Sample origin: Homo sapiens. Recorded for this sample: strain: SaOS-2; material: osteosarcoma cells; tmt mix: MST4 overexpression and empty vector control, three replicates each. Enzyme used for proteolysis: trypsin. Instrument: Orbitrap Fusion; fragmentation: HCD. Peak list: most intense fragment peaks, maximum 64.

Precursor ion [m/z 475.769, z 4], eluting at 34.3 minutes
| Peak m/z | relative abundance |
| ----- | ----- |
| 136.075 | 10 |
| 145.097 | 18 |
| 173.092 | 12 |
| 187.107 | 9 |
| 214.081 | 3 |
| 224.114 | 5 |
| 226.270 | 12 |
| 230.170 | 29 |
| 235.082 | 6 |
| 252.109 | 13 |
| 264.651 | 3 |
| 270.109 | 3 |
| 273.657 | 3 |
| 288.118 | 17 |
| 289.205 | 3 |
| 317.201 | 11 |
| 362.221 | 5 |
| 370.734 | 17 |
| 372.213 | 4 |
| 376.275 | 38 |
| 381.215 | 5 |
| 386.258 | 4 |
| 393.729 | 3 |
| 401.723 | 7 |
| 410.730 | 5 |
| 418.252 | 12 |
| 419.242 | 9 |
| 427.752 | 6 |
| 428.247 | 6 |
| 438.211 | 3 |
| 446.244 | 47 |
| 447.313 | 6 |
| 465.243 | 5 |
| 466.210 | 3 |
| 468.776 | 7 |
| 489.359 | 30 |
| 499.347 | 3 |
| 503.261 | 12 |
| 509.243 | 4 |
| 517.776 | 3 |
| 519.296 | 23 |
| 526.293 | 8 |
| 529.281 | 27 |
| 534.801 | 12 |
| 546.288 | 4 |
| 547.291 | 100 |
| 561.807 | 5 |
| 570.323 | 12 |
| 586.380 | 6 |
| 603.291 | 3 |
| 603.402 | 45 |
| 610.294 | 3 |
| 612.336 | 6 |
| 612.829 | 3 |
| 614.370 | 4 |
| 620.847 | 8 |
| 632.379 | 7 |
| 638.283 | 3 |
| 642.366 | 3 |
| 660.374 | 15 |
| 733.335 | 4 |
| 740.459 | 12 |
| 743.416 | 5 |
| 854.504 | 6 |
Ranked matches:
1. (+229.16)-SETITADVNHNLK(+229.16) (0.99)
Modified residues: a TMT 6/10/11-plex tag on the N-terminus and a TMT 6/10/11-plex tag on K13
Theoretical neutral mass: 1899.0467 Da
Bonds covered: 11 of 12
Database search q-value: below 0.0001
Protein: UDP-N-acetylhexosamine pyrophosphorylase (UAP1, Q16222)
Protein positions: 460-472
Taxon: Homo sapiens
Residues whose order the peaks leave open: D7-V8
Assignments: internal-TA-CO = 145.097, internal-TA = 173.092, internal-NH-CO = 224.114, cleaved tag = 230.170, internal-NH = 252.109, internal-TAD-H2O = 270.109, internal-TAD = 288.118, a1 = 289.205, b1 = 317.201, y4-NH3²⁺ = 362.221, y4²⁺ = 370.734, y1 = 376.275, a2 = 418.252, y5-NH3²⁺ = 419.242, y5²⁺ = 427.752, b2 = 446.244, y6-NH3²⁺ = 468.776, y2 = 489.359, a3 = 519.296, y7-NH3²⁺ = 526.293, b3-H2O = 529.281, y7²⁺ = 534.801, b3 = 547.291, y8-NH3²⁺ = 561.807, y8²⁺ = 570.323, y3-NH3 = 586.380, y3 = 603.402, y9-NH3²⁺ = 612.336, y9²⁺ = 620.847, a4 = 632.379, b4-H2O = 642.366, b4 = 660.374, y4 = 740.459, b5-H2O = 743.416, y5 = 854.504